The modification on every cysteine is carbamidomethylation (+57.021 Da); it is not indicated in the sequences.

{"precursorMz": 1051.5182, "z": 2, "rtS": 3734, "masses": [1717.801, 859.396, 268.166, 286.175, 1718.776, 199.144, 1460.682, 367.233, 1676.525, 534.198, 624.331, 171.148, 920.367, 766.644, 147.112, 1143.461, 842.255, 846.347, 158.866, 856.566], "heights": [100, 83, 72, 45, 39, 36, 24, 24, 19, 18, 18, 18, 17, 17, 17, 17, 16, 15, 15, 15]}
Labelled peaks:
147.112,y(1) +K
624.331,y(5)
1460.682,y(12)
1717.801,y(14) +PC
859.396,y(14)++
199.144,b(2) +VV
286.175,b(3) +S
268.166,b(3)-H2O
367.233,b(4)-H2O
171.148,a(2)
534.198,internal-PCFE
Peptide call: VVSVPCFEVFDAQDKAYK (prob. 90%)
Mods: only the fixed ones
Elemental formula: C96H144N22O29S
Calculated mass: 2101.0190 Da
Share of listed intensity explained: 73%
Cleavages seen: 6 of 17
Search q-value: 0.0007
Neutral mass: 2101.022 Da
Order not shown by the fragments: P5-C6, F7-Q13, D14-Y17

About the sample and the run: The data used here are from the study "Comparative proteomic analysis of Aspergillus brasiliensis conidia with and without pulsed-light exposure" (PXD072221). Sample source (organism): Aspergillus brasiliensis CBS 101740. Conditions of this sample: strain: CBS 101740; material: conidia; treatment: untreated control; dose: 0 J/cm2. Digestion was done with trypsin. Data were collected on Q Exactive HF.